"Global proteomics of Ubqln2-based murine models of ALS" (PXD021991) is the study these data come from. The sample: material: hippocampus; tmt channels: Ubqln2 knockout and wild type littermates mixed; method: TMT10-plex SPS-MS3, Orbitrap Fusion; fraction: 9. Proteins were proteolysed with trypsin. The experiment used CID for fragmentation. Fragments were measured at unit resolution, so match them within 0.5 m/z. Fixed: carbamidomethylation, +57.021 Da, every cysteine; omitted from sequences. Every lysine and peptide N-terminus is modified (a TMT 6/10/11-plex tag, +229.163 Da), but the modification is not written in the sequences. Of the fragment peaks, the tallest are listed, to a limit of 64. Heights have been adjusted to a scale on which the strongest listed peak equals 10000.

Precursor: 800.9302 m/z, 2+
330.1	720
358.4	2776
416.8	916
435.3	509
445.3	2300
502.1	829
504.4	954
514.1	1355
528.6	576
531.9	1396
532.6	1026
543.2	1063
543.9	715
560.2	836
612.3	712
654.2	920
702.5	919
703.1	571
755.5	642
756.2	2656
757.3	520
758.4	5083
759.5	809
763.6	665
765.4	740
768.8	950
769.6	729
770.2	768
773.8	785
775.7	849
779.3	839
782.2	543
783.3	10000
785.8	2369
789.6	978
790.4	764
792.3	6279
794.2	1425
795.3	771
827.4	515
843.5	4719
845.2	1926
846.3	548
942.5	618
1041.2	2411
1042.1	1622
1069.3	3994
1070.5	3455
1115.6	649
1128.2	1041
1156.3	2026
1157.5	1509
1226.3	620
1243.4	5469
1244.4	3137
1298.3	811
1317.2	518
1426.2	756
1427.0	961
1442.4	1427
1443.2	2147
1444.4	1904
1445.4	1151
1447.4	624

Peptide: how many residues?
Residues: 13.

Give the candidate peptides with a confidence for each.
QSSPESPVSGLQR, very high, 99%

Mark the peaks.
- b3-H2O, 514.1
- b3, 531.9
- y5-NH3, 543.2
- y5, 560.2
- b4-NH3, 612.3
- y7, 756.2
- y7 isotope, 757.3
- b5, 758.4
- b5 isotope, 759.5
- y8, 843.5
- b6, 845.2
- b6 isotope, 846.3
- b7, 942.5
- b8, 1041.2
- b8 isotope, 1042.1
- y10, 1069.3
- b9, 1128.2
- y11, 1156.3
- y12-NH3, 1226.3
- y12, 1243.4
- y12 isotope, 1244.4
- b11, 1298.3

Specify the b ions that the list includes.
b3, b5, b6, b7, b8, b9 and b11.

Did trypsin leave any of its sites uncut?
Missed sites: 0.